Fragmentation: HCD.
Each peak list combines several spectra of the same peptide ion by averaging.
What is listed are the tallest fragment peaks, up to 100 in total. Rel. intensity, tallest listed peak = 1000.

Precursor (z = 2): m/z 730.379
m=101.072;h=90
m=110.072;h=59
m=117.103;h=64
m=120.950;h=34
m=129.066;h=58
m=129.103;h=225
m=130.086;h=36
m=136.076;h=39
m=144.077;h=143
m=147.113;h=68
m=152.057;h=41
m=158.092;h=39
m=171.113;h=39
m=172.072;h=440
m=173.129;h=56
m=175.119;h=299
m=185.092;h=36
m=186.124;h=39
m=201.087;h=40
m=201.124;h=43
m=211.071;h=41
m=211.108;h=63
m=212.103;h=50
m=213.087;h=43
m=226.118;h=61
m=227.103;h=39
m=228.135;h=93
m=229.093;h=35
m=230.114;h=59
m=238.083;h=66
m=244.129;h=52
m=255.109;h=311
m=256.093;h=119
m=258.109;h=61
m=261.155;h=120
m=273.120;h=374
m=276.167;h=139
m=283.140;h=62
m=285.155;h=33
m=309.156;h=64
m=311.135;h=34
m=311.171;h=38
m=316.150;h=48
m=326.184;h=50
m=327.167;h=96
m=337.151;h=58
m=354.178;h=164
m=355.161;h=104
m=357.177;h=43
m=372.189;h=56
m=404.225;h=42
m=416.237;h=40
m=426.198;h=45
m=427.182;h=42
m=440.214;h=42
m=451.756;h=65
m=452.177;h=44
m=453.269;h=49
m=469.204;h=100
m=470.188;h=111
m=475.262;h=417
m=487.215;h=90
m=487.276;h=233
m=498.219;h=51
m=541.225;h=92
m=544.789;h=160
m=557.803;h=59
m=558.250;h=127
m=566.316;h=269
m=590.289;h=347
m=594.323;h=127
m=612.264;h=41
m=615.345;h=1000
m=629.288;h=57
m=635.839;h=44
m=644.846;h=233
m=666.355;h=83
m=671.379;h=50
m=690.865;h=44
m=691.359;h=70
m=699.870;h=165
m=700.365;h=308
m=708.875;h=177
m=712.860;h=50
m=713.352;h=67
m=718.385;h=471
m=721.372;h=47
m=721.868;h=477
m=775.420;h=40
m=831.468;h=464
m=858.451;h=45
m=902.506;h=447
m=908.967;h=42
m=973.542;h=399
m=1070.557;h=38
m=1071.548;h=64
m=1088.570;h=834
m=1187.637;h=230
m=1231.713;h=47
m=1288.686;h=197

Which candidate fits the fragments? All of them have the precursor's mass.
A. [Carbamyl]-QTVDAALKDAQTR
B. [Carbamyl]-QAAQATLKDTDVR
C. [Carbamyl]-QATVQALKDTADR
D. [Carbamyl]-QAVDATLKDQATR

A: [Carbamyl]-QTVDAALKDAQTR. The number of matched b and y ions is 24 for A, 5 for B, 4 for C and 11 for D.

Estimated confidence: 99%
Assigned peaks:
101.072,imm. Q
144.077,a1
158.092,y1-NH3
172.072,b1
173.129,int. TV-CO
175.119,y1
201.124,int. TV
212.103,int. QT-H2O
230.114,int. QT
244.129,int. KD
255.109,b2-H2O
256.093,b2-NH3
258.109,int. DAA
273.120,b2
276.167,y2
316.150,int. TVD
354.178,b3-H2O
355.161,b3-NH3
357.177,int. VDAA
372.189,b3
404.225,y3
416.237,y7 2+
451.756,y8 2+
469.204,b4-H2O
470.188,b4-NH3
475.262,y4
487.215,b4
487.276,y9 2+
541.225,b5-NH3
544.789,y10 2+
558.250,b5
590.289,y5
594.323,y11 2+
612.264,b6-NH3
629.288,b6
635.839,y12-H2O 2+
644.846,y12 2+
718.385,y6
721.372,parent-H2O 2+
721.868,parent-NH3 2+
831.468,y7
902.506,y8
973.542,y9
1070.557,y10-H2O
1071.548,y10-NH3
1088.570,y10
1187.637,y11
1288.686,y12